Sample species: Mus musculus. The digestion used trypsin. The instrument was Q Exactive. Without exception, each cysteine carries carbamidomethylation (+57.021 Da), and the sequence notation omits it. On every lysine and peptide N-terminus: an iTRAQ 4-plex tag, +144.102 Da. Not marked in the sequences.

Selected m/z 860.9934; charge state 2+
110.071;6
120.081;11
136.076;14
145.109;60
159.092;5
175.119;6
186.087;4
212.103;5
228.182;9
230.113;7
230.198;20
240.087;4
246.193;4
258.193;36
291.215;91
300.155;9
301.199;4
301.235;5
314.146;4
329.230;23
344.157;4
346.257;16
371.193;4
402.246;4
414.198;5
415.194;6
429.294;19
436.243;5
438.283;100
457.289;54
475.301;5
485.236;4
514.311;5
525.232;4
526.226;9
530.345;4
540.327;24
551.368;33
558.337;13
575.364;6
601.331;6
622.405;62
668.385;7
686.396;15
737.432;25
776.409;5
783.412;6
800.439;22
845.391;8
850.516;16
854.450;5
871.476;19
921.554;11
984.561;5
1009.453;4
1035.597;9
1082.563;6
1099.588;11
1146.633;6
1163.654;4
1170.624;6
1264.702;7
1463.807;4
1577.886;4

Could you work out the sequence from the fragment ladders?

The uncharged mass of the precursor at m/z 860.9934 (2+) is 1719.972 Da.

For the y series, read from the C-terminus and start from water plus a proton (19.018):
y1 291.215: +272.197 = K(+144.10)
y2 438.283: +147.068 = F
y3 551.368: +113.085 = L/I
y4 622.405: +71.037 = A
y5 737.432: +115.027 = D
y6 850.516: +113.084 = L/I
y7 921.554: +71.038 = A
y8 1035.597: +114.043 = N
y9 1163.654: +128.057 = Q
y10 1264.702: +101.048 = T
y12 1463.807: +199.105 = a gap consistent with A + Q
Last y ion to MH+: 257.17 = L/I with the terminal +144.10

The b-ion series, read from the N-terminus, with a start of 1.007 (one proton):
b1 258.193: +257.186 = L/I with the terminal +144.10
b2 329.230: +71.037 = A
b3 457.289: +128.059 = Q
b4 558.337: +101.048 = T
b5 686.396: +128.059 = Q
b6 800.439: +114.043 = N
b7 871.476: +71.037 = A
b8 984.561: +113.085 = L/I
b9 1099.588: +115.027 = D
b10 1170.624: +71.036 = A
Remainder from the last b ion to MH+ minus water: 532.34 = an unassigned stretch

Match = LAQTQNALDALFK, mass (calc.) = 1719.976 Da. The mass differences alone cannot distinguish L from I.

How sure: 99%
What each peak is: 120.08 Imm-F, 145.11 tag ion, 186.09 internal NA, 212.10 internal QT-H2O, 230.11 internal QT, 230.20 a1, 258.19 b1, 291.22 y1, 300.16 internal ALD, 301.24 a2, 314.15 internal QNA, 329.23 b2, 344.16 internal TQN, 371.19 internal ALDA, 414.20 internal NALD, 415.19 internal TQNA, 429.29 a3, 438.28 y2, 457.29 b3, 530.35 a4, 540.33 b4-H2O, 551.37 y3, 558.34 b4, 622.41 y4, 668.39 b5-H2O, 686.40 b5, 737.43 y5, 783.41 b6-NH3, 800.44 b6, 850.52 y6, 854.45 b7-NH3, 871.48 b7, 921.55 y7, 984.56 b8, 1035.60 y8, 1082.56 b9-NH3, 1099.59 b9, 1146.63 y9-NH3, 1163.65 y9, 1170.62 b10, 1264.70 y10, 1463.81 y12